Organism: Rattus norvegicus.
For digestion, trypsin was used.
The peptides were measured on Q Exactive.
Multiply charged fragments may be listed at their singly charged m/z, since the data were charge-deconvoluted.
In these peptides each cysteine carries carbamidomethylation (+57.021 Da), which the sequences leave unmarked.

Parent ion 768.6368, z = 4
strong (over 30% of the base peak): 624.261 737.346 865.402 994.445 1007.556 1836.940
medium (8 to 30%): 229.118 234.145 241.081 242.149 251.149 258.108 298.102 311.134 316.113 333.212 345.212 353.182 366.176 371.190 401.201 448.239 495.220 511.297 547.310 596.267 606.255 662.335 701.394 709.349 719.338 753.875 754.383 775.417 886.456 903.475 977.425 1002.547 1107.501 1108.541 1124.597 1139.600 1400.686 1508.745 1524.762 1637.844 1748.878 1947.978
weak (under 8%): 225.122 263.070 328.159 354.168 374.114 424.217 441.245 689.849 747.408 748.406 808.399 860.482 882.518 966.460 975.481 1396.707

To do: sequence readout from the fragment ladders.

Precursor: m/z 768.6368; charge: 4+; neutral mass: 3070.518 Da.

y ladder (C-terminus first), start = water + proton (19.018):
y2 234.145: +215.127 = a gap consistent with K + S
y3 333.212: +99.067 = V
y4 448.239: +115.027 = D
y5 547.310: +99.071 = V
y6 662.335: +115.025 = D
y7 775.417: +113.082 = L/I
y8 903.475: +128.058 = Q
y9 1002.547: +99.072 = V
y10 1139.600: +137.053 = H
y12 1396.707: +257.107 = a gap consistent with A + W, or E + Q
y13 1524.762: +128.055 = Q
y14 1637.844: +113.082 = L/I
y16 1836.940: +199.096 = a gap consistent with A + Q
Beyond the last y ion, up to the whole peptide (MH+): 1234.59 = an unread stretch

b ions in order from the N-terminus, measured from a proton (1.007):
b2 251.149: +250.142 = a gap consistent with H + L/I
b3 366.176: +115.027 = D
b4 495.220: +129.044 = E
b5 624.261: +129.041 = E
b6 737.346: +113.085 = L/I
b7 865.402: +128.056 = Q
b8 994.445: +129.043 = E

Between the cleavages of b 994.445 and y 1836.940, by the precursor mass: 241.15 = a gap consistent with L/I + Q

Reading, N- to C-terminus: [250.142]DEELQE[241.15][199.096]LQ[257.107]HVQLDVDV[215.127] (unresolved stretches are given as masses). Any L could be I.

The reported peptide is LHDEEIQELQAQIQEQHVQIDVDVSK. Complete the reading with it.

Gap 250.142 -> LH (250.143)
Gap 241.15 -> LQ (241.143)
Gap 199.096 -> AQ (199.096)
Gap 257.107 -> EQ (257.101)
Gap 215.127 -> SK (215.127)
Total: 3070.521 Da calculated, 3070.518 Da from the precursor.

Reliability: 99%
Marked peaks:
  994.445 b8
  624.261 b5
  737.346 b6
  865.402 b7
  1836.940 y16
  1637.844 y14
  234.145 y2
  1139.600 y10
  1524.762 y13
  903.475 y8
  251.149 b2
  662.335 y6
  547.310 y5
  242.149 internal IQ
  1947.978 y17-17
  754.383 y13-18^2+ isotope
  1002.547 y9
  258.108 internal QE
  333.212 y3
  448.239 y4
  1748.878 y15-17
  495.220 b4
  753.875 y13-18^2+
  775.417 y7
  977.425 b8-17
  886.456 y8-17
  229.118 internal ID
  709.349 a6
  719.338 b6-18
  401.201 internal VDVS
  366.176 b3
  371.190 internal EIQ
  606.255 b5-18
  596.267 a5
  353.182 internal EIQ-18
  689.849 y12-18^2+
  1396.707 y12
  328.159 internal QAQ
  441.245 internal LQAQ